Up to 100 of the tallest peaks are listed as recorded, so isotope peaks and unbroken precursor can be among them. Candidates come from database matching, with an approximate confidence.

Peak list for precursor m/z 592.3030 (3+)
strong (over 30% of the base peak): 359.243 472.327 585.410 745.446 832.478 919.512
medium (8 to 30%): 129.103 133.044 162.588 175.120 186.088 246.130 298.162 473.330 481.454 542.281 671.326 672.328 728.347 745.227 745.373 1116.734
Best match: KGPC[Carbamidomethyl]VEGQSSC[Carbamidomethyl]LIALR
Chance of being right: 99%
Modified residues: carbamidomethylation on C4 and carbamidomethylation on C11
Formula: C73H127N23O24S2
Calculated monoisotopic mass: 1773.8866 Da
Mass error: +0.3 ppm
Share of listed intensity explained: 82%
Cleavages seen: 10 of 15
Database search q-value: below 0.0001
Protein: SPARC-related modular calcium-binding protein 1 isoform X1 (LOC113493992, A0A7E5VHS4)
Protein positions: 85-100
Organism: Trichoplusia ni
Precursor neutral mass: 1773.887 Da
What each peak is:
y1+: 175.120
y3+: 359.243
y4+: 472.327
y5+: 585.410
y6+: 745.446
y7+: 832.478
y8+: 919.512
b5+: 542.281
b6+: 671.326
b7+: 728.347
internal GQ: 186.088
immonium C(cam): 133.044
y4+ isotope: 473.330
b6+ isotope: 672.328

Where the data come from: The specimen is from Trichoplusia ni. For digestion, trypsin was used. Instrument used: Orbitrap Exploris 480. Fragmentation used: HCD.